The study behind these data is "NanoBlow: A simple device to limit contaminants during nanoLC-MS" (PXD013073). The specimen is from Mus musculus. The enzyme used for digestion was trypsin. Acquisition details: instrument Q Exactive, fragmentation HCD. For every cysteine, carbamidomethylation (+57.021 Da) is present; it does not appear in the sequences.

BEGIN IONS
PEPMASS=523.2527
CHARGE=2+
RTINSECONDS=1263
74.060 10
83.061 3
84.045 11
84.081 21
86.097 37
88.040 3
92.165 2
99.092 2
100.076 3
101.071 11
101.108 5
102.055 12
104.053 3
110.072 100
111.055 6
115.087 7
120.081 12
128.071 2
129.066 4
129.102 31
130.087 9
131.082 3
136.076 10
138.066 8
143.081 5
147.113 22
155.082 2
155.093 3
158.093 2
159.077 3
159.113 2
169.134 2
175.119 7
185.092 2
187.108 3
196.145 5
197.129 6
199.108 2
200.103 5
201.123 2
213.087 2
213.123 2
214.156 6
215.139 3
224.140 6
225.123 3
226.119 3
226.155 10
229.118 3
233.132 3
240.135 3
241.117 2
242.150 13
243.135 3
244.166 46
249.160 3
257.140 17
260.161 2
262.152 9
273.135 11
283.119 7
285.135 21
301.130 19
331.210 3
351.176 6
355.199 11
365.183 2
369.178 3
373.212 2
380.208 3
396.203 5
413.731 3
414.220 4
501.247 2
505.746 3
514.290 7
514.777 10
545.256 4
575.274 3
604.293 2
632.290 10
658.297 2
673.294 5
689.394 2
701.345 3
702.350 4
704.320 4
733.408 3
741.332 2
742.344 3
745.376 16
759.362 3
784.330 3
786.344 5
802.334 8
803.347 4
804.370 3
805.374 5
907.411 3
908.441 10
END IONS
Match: not identified